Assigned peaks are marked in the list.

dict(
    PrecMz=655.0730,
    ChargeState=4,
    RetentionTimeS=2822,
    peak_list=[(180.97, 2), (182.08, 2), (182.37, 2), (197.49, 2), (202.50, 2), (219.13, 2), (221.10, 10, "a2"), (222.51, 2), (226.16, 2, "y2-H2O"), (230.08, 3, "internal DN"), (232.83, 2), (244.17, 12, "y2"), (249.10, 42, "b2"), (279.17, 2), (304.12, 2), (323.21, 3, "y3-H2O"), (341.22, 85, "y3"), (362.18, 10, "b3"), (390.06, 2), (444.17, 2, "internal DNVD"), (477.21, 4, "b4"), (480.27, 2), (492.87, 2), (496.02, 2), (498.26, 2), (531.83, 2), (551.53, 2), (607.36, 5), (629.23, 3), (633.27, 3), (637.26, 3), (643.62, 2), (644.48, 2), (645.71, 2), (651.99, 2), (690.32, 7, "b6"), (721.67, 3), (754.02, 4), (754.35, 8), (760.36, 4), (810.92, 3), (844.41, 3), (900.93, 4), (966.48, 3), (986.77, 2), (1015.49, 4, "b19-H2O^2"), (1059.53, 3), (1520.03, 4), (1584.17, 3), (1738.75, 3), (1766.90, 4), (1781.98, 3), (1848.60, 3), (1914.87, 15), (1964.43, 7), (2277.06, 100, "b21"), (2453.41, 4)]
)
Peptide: (-17.03)-QHLDNVDQTGPKAWKGSTTNDPPK
Conf.: very likely
Matched intensity: 67%; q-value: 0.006; Species: Homo sapiens

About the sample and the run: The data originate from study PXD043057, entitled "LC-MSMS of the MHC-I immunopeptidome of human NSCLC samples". The sample material stems from Homo sapiens. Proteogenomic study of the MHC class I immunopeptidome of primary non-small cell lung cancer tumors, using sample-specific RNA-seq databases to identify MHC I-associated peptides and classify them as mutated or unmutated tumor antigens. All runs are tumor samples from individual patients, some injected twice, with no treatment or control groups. Sample details: material: lung tumor tissue; clinical group: non-small cell lung carcinoma; extract: MHC class I immunoprecipitation (W6/32), eluted peptides. These peptides were analyzed without prior protease digestion. Instrument used: orbitrap.